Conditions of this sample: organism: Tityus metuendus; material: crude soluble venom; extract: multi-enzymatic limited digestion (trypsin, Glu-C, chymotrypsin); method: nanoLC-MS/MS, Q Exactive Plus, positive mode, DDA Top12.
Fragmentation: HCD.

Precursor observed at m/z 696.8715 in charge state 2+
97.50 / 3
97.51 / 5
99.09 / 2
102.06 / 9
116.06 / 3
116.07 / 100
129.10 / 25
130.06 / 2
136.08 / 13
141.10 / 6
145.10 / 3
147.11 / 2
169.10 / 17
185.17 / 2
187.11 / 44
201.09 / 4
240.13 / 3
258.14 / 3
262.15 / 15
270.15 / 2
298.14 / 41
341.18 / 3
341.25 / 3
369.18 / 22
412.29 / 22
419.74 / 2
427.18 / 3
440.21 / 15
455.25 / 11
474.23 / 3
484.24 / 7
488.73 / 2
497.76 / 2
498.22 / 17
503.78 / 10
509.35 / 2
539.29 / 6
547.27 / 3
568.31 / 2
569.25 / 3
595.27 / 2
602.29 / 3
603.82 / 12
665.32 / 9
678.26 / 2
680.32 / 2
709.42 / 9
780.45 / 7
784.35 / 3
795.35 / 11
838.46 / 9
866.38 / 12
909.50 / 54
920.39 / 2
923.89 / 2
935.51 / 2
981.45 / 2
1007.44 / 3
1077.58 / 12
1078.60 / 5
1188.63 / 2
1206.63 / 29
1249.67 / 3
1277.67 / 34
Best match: KVLAPAEEAPAEAP
Confidence in the match: 0.99
Error: -0.9 ppm; Explained intensity: 76%; Bond coverage: 10 of 13; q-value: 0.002
Peak assignments: 102.06 [E immonium], 116.07 [y1], 169.10 [y2-H2O], 187.11 [y2], 201.09 [internal-AE], 240.13 [internal-APA], 298.14 [y3-H2O], 341.25 [b3], 369.18 [y4-H2O], 412.29 [b4], 419.74 [b8 2+], 427.18 [internal-PAEE], 455.25 [b9 2+], 484.24 [y5], 498.22 [internal-PAEEA], 503.78 [b10 2+], 509.35 [b5], 539.29 [b11 2+], 595.27 [internal-PAEEAP], 603.82 [b12 2+], 709.42 [b7], 795.35 [y8-H2O], 838.46 [b8], 866.38 [y9-H2O], 909.50 [b9], 981.45 [y10], 1077.58 [b11], 1188.63 [b12-H2O], 1206.63 [b12], 1249.67 [a13], 1277.67 [b13]